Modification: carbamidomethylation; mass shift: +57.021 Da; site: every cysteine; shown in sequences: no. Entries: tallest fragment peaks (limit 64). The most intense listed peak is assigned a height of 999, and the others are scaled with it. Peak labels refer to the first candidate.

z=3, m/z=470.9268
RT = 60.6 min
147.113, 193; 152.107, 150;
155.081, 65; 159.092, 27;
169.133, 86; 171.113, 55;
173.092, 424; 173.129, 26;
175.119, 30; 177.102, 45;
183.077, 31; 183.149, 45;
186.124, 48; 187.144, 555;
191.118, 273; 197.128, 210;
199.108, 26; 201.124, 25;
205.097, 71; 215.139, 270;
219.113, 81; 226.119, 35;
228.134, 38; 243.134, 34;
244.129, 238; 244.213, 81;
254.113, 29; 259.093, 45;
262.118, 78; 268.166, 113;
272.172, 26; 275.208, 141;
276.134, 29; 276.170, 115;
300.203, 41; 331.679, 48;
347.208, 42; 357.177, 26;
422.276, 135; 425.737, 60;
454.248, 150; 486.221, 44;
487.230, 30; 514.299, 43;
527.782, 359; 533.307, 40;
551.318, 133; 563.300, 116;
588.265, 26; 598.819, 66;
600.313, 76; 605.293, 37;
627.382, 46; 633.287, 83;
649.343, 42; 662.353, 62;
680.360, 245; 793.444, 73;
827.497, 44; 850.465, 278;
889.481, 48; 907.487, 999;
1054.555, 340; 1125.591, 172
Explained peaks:
y1	147.113
y2	275.208
y3	422.276
y4	551.318
y5	680.360
y6	793.444
y7	850.465
y7²⁺	425.737
y8	907.487
y8²⁺	454.248
y9	1054.555
y9²⁺	527.782
y10	1125.591
y10²⁺	563.300
y11²⁺	598.819
y12²⁺	649.343
b2	215.139
y4-H2O	533.307
y5-H2O	662.353
y5-H2O²⁺	331.679
y8-H2O	889.481
b2-H2O	197.128
b3-H2O	268.166
b7-H2O	600.313
a2	187.144
int(TA-H2O)	155.081
int(GL)	171.113
int(TA)	173.092
int(FG-CO)	177.102
int(AF-CO)	191.118
int(FG)	205.097
int(AF)	219.113
int(TAA-H2O)	226.119
int(GGL)	228.134
int(LE)	243.134
int(TAA)	244.129
int(EE)	259.093
int(FGG)	262.118
int(AFG)	276.134
int(FK)	276.170
int(GGLE)	357.177
ID: LTAAFGGLEEFKK
ID confidence: 0.99
PTMs: none
Monoisotopic mass: 1409.7555 Da
Error: +2.2 ppm
Matched intensity: 86%
Taxon: Entamoeba histolytica
Neutral mass: 1409.759 Da
Order taken from the database: none

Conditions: The sample material stems from Entamoeba histolytica HM-1:IMSS. Sample details: strain: HM-1:IMSS; material: trophozoites; genotype: empty vector (pEhEx-HA mock); treatment: DSP crosslinking; medium: BIS medium; extract: anti-HA co-immunoprecipitation eluate. Protease for the digest: trypsin. The measurements were made on Orbitrap Fusion Lumos.